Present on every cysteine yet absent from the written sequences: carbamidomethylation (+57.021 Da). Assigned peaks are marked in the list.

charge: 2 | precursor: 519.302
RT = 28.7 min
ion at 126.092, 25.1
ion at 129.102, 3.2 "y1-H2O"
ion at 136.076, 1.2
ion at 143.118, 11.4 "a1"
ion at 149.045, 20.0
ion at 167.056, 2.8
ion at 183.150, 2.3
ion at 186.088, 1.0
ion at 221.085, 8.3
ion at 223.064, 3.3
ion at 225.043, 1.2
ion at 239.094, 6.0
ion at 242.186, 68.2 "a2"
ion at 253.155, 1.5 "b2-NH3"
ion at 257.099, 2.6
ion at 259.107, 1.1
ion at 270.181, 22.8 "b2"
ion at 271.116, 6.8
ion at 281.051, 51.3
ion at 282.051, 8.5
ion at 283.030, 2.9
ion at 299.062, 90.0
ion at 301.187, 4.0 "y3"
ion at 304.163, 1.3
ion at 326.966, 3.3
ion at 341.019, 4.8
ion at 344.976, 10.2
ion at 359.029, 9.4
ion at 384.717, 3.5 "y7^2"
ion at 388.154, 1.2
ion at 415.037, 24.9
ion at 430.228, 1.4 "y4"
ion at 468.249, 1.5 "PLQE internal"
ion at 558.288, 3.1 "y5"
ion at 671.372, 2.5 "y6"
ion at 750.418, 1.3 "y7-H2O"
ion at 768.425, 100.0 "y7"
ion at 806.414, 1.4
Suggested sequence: [Acetyl]-KVPLQEGPK
Probability correct: 0.80
Competing matches: K[Acetyl]VPLQEGPK (confidence 0.15)
Protein match: Tyrosine-protein phosphatase non-receptor type 12 (PTPN12, Q05209); Position in protein: 440-448; Protein's organism: Homo sapiens

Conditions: organism=Homo sapiens. The protease here was trypsin. Peptides were fragmented with HCD.